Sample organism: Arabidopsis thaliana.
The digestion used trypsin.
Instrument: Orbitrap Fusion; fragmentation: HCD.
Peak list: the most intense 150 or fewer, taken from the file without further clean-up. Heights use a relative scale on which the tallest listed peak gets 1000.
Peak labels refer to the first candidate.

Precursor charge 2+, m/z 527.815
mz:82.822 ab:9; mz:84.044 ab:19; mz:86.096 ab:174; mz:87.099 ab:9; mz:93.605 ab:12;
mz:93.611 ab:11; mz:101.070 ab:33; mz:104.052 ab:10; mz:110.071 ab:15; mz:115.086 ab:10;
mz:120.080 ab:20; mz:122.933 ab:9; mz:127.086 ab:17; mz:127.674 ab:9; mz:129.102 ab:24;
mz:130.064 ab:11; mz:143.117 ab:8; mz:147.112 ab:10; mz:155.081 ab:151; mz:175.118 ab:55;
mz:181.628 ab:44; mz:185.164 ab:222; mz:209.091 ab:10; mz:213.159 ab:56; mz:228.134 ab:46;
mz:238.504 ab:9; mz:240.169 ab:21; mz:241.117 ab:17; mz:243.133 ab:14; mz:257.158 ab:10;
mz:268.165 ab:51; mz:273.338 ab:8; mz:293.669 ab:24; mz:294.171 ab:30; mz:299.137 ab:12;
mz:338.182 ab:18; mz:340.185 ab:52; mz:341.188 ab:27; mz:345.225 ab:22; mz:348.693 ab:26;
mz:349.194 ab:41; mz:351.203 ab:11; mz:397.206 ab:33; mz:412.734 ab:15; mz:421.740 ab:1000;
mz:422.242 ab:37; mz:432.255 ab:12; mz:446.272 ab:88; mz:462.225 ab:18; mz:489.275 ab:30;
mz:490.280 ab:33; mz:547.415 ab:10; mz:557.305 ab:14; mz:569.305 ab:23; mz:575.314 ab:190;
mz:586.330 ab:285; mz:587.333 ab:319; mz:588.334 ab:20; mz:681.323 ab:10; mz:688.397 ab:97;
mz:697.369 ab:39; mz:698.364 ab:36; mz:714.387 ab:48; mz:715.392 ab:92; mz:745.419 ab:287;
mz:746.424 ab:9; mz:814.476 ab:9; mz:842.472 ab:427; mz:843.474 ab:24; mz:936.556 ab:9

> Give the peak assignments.
* 175.118 = y1
* 345.225 = y3
* 446.272 = y4
* 575.314 = y5
* 688.397 = y6
* 745.419 = y7
* 842.472 = y8
* 421.740 = y8²⁺
* 213.159 = b2
* 257.158 = y2-NH3
* 557.305 = y5-H2O
* 412.734 = y8-H2O²⁺
* 185.164 = a2
* 127.086 = int. PG-CO
* 155.081 = int. PG
* 243.133 = int. IE
* 268.165 = int. IPG
* 397.206 = int. PGIE
* 84.044 = imm(E-H2O)
* 86.096 = imm(L/I)
* 87.099 = imm(L/I) 13C
* 422.242 = y8²⁺ 13C
* 746.424 = y7 13C
* 843.474 = y8 13C

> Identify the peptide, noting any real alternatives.
* VIPGIETAVR | 0.99

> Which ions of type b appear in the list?
b2.

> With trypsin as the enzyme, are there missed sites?
No, none.

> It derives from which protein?
Peptidyl-prolyl cis-trans isomerase FKBP17-1, chloroplastic (FKBP17-1, O81864), residues 149 to 158 (shared; other genes: 3).

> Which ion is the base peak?
That's y8²⁺ at m/z 421.740, in other words the last 8 residues (PGIETAVR), charge 2+.